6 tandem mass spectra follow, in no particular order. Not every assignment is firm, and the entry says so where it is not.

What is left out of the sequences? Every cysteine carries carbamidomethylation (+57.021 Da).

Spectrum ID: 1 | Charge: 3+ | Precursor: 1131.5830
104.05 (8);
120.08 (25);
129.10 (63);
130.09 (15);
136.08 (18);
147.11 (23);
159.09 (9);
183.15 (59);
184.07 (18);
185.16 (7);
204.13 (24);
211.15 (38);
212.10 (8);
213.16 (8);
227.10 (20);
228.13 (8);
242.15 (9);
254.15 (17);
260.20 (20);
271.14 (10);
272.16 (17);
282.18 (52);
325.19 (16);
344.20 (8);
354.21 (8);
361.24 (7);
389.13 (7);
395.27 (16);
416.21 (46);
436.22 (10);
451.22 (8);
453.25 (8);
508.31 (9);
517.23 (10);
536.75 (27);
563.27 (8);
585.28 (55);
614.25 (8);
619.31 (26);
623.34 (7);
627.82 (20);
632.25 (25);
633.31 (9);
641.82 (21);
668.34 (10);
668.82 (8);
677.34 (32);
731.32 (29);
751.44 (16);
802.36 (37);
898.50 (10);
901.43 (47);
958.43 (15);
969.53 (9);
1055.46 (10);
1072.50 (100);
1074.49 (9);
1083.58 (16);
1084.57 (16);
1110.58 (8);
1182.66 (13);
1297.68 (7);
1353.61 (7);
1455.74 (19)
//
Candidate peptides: {"DSGEKDVAVGNPIAILVEEGTDVNAFKDFTLK as its M+1 isotope": "confident, 99%"}
From protein: Dihydrolipoyllysine-residue acetyltransferase component of pyruvate dehydrogenase complex, mitochondrial (mrp-3, P20285)
Location: 94-125
Species: Neurospora crassa
Interpreted peaks:
m/z 120.08: imm(F)
m/z 129.10: y1-H2O+
m/z 130.09: y1-NH3+
m/z 147.11: y1+
m/z 183.15: int(PI-CO)
m/z 185.16: int(LV-CO)
m/z 211.15: int(PI)
m/z 212.10: int(NP)
m/z 213.16: int(LV)
m/z 228.13: int(AVG)
m/z 260.20: y2+
m/z 271.14: int(VGN)
m/z 282.18: int(PIA)
m/z 325.19: int(NPI)
m/z 361.24: y3+
m/z 389.13: b4+
m/z 395.27: int(PIAI)
m/z 451.22: b9++
m/z 508.31: y4+
m/z 517.23: b5+
m/z 536.75: b11++
m/z 585.28: b12++
m/z 614.25: b6-H2O+
m/z 623.34: y5+
m/z 632.25: b6+
m/z 633.31: b13-NH3++
m/z 641.82: b13++
m/z 668.34: b14-H2O++
m/z 668.82: b14-NH3++
m/z 677.34: b14++
m/z 731.32: b7+
m/z 751.44: y6+
m/z 802.36: b8+
m/z 898.50: y7+
m/z 901.43: b9+
m/z 958.43: b10+
m/z 969.53: y8+
m/z 1055.46: b11-NH3+
m/z 1072.50: b11+
m/z 1083.58: y9+
m/z 1182.66: y10+
m/z 1297.68: y11+
m/z 1455.74: y13+

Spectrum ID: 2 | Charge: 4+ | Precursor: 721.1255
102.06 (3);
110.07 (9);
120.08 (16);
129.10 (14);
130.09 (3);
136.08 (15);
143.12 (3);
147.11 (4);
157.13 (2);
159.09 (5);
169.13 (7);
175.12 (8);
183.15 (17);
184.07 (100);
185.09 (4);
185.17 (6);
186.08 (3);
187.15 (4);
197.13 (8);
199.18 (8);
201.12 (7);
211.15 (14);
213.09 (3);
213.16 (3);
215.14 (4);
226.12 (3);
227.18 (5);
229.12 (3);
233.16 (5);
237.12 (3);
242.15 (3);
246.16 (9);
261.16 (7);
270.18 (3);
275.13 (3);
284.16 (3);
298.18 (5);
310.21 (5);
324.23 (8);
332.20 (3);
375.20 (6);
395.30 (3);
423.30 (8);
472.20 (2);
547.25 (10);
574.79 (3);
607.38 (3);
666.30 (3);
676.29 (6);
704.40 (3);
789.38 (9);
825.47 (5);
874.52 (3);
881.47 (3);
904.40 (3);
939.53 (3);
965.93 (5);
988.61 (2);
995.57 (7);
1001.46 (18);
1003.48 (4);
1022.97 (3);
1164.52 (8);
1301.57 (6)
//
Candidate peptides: {"VPIIVTTLLTYLDHHYPDLEGDEAR as its M+1 isotope": "confident, 99%"}
From protein: Rho-GTPase-activating protein 8 (NCU09537, Q7S2C4)
Location: 485-509
Species: Neurospora crassa
Interpreted peaks:
m/z 102.06: imm(E)
m/z 110.07: imm(H)
m/z 136.08: imm(Y)
m/z 169.13: a2+
m/z 175.12: y1+
m/z 197.13: b2+
m/z 246.16: y2+
m/z 310.21: b3+
m/z 324.23: int(PII)
m/z 375.20: y3+
m/z 395.30: a4+
m/z 423.30: b4+
m/z 547.25: y5+
m/z 676.29: y6+
m/z 789.38: y7+
m/z 904.40: y8+
m/z 965.93: y16++
m/z 1001.46: y9+
m/z 1164.52: y10+
m/z 1301.57: y11+

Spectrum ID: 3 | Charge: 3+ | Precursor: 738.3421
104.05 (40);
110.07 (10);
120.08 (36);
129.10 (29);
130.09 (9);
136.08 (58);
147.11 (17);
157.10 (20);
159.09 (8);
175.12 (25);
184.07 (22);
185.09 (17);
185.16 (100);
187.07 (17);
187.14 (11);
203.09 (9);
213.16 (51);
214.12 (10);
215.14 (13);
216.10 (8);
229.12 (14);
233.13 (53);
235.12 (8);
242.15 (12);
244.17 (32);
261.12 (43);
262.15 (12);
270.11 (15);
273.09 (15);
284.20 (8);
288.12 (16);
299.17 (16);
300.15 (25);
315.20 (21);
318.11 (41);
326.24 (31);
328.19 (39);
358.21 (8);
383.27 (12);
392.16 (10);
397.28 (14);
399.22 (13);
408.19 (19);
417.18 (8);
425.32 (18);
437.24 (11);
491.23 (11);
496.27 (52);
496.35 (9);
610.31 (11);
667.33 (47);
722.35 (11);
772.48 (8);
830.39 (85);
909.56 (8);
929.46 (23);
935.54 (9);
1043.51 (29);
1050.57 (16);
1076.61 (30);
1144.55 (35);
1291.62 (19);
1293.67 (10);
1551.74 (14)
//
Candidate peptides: {"VLDAMMPYFTNVYGNPHSR as its M+1 isotope": "confident, 99%"}
From protein: cysteine desulfurase (NCU04636, Q1K6H7)
Location: 120-138
Species: Neurospora crassa
Interpreted peaks:
m/z 104.05: imm(M)
m/z 110.07: imm(H)
m/z 120.08: imm(F)
m/z 136.08: imm(Y)
m/z 175.12: y1+
m/z 185.16: a2+
m/z 187.07: int(DA)
m/z 203.09: int(AM)
m/z 213.16: b2+
m/z 214.12: int(NV)
m/z 216.10: int(TN)
m/z 229.12: int(LD)
m/z 233.13: int(PY-CO)
m/z 235.12: int(PH)
m/z 261.12: int(PY)
m/z 262.15: y2+
m/z 300.15: int(LDA)
m/z 318.11: int(DAM)
m/z 328.19: b3+
m/z 392.16: int(MPY)
m/z 399.22: b4+
m/z 408.19: int(PYF)
m/z 496.27: y4+
m/z 610.31: y5+
m/z 667.33: y6+
m/z 722.35: int(PYFTNV)
m/z 830.39: y7+
m/z 929.46: y8+
m/z 1043.51: y9+
m/z 1144.55: y10+
m/z 1291.62: y11+
m/z 1551.74: y13+

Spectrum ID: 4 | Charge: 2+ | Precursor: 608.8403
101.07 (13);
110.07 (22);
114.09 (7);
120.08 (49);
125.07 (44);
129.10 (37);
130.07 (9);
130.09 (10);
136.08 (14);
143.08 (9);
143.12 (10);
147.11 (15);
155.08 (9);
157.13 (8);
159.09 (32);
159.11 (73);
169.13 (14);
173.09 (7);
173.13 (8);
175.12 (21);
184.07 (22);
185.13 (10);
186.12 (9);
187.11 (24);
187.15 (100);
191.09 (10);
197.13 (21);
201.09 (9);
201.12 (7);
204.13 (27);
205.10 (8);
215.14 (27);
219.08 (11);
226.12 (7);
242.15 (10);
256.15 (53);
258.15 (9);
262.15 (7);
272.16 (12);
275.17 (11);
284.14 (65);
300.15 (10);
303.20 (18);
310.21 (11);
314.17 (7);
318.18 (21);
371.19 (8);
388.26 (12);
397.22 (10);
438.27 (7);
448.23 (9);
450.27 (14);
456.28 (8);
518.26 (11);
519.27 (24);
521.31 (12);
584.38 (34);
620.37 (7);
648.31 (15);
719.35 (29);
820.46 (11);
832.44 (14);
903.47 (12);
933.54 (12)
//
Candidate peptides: {"PWLAEVAFVGK": "confident, 99%"}
From protein: Sulfite reductase [NADPH] subunit beta (cys-4, Q7S8U6)
Location: 1445-1455
Species: Neurospora crassa
Interpreted peaks:
m/z 120.08: imm(F)
m/z 129.10: y1-H2O+
m/z 130.09: y1-NH3+
m/z 147.11: y1+
m/z 159.09: imm(W)
m/z 186.12: y2-H2O+
m/z 187.11: y2-NH3+
m/z 204.13: y2+
m/z 256.15: a2+
m/z 284.14: b2+
m/z 303.20: y3+
m/z 314.17: int(LAE)
m/z 318.18: int(VAF)
m/z 371.19: int(AEVA)
m/z 397.22: b3+
m/z 450.27: y4+
m/z 521.31: y5+
m/z 620.37: y6+
m/z 820.46: y8+
m/z 933.54: y9+

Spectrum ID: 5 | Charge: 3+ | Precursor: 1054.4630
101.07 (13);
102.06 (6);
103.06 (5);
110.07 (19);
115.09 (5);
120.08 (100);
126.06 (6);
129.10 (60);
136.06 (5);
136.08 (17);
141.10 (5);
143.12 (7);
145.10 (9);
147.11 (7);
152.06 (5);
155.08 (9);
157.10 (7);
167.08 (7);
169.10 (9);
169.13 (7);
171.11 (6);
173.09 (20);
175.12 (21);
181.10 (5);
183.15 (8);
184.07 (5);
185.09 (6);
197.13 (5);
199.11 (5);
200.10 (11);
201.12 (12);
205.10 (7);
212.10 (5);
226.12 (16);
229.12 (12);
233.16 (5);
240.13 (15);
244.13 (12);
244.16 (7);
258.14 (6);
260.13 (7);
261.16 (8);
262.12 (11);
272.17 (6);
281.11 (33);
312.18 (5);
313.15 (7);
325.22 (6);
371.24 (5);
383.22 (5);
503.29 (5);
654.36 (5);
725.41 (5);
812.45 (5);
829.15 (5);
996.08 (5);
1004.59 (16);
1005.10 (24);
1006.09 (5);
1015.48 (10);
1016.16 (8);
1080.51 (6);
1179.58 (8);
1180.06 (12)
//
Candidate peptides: {"TAAQFSVS[Phospho]PSTFQS[Phospho]PISSSSFMASALAHR as its M+1 isotope": "unlikely, 15%", "TAAQFS[Phospho]VSPSTFQS[Phospho]PISSSSFMASALAHR as its M+1 isotope": "unlikely, 5%", "TAAQFS[Phospho]VS[Phospho]PSTFQSPISSSSFMASALAHR as its M+1 isotope": "unlikely, 5%"}
Interpreted peaks (best match):
m/z 101.07: imm(Q)
m/z 110.07: imm(H)
m/z 120.08: imm(F)
m/z 145.10: a2+
m/z 155.08: b2-H2O+
m/z 173.09: b2+
m/z 175.12: y1+
m/z 226.12: b3-H2O+
m/z 244.13: b3+
m/z 312.18: y2+
m/z 383.22: y3+
m/z 654.36: y6+
m/z 725.41: y7+

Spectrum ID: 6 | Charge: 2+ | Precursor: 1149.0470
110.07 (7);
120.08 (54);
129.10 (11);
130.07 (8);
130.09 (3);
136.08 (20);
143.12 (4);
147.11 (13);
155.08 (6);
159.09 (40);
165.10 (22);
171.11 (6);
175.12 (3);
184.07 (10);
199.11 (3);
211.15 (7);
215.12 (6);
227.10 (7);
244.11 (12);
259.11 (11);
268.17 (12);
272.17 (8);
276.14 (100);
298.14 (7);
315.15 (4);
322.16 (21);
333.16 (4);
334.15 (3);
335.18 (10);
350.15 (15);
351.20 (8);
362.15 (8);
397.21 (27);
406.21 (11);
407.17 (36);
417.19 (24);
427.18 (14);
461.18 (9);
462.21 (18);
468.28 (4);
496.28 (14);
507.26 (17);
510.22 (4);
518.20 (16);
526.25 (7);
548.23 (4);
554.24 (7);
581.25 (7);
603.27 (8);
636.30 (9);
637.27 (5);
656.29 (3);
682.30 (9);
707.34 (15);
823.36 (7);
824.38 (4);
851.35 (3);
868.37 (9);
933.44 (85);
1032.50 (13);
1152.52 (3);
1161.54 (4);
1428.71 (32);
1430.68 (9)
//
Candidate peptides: {"FQWYGWPGLEVPEAETAGMK as its M+1 isotope": "confident, 99%"}
From protein: Trehalose-6-phosphate synthase (NCU09715, Q7S2R1)
Location: 54-73
Species: Neurospora crassa
Interpreted peaks:
m/z 120.08: imm(F)
m/z 129.10: y1-H2O+
m/z 130.09: y1-NH3+
m/z 136.08: imm(Y)
m/z 143.12: int(GL-CO)
m/z 147.11: y1+
m/z 155.08: int(PG)
m/z 159.09: imm(W)
m/z 171.11: int(GL)
m/z 199.11: int(PE-CO)
m/z 227.10: int(PE)
m/z 244.11: int(GW)
m/z 259.11: b2-NH3+
m/z 268.17: int(PGL)
m/z 276.14: b2+
m/z 298.14: int(PEA)
m/z 315.15: int(QW)
m/z 322.16: int(WY-CO)
m/z 335.18: y3+
m/z 350.15: int(WY)
m/z 397.21: int(PGLE)
m/z 406.21: y4+
m/z 407.17: int(WYG)
m/z 427.18: int(PEAE)
m/z 462.21: b3+
m/z 507.26: y5+
m/z 636.30: y6+
m/z 682.30: b5+
m/z 707.34: y7+
m/z 851.35: b6-NH3+
m/z 868.37: b6+
m/z 933.44: y9+
m/z 1032.50: y10+
m/z 1161.54: y11+
m/z 1428.71: y14+

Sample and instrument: The sample comes from Neurospora crassa. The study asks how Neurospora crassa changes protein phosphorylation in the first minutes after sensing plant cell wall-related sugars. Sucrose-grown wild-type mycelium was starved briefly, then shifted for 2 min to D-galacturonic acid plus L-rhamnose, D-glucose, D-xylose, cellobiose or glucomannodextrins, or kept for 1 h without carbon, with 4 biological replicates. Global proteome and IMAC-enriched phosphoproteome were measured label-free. The protease used was trypsin. MS instrument: Q Exactive.